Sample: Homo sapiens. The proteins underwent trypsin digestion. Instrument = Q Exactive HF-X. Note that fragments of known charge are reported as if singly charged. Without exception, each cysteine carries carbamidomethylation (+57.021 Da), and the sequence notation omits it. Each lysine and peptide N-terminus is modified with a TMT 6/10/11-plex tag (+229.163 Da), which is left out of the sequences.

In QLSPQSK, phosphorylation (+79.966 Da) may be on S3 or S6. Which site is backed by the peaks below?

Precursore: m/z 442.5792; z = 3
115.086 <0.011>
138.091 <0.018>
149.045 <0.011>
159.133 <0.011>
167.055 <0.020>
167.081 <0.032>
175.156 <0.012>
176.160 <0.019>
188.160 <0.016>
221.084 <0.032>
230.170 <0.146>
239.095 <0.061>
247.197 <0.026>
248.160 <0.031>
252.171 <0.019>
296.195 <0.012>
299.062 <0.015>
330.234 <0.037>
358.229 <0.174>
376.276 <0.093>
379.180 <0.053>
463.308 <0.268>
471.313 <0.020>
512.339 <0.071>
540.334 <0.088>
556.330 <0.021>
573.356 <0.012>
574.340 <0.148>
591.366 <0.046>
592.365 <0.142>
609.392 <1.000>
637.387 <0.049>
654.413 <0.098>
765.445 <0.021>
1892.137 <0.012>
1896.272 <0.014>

The residue carrying it is S3: QLS[+79.9663]PQSK. With the modification on S3 there is a fit to y2 at 463.308 and y3 at 591.366; with it on S6 there is not.

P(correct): 99%
Interpreted peaks:
* 230.170 = cleaved tag
* 330.234 = a1
* 358.229 = b1
* 376.276 = y1
* 463.308 = y2
* 471.313 = b2
* 540.334 = b3-H3PO4
* 573.356 = y3-H2O
* 574.340 = y3-NH3
* 591.366 = y3
* 637.387 = b4-H3PO4
* 765.445 = b5-H3PO4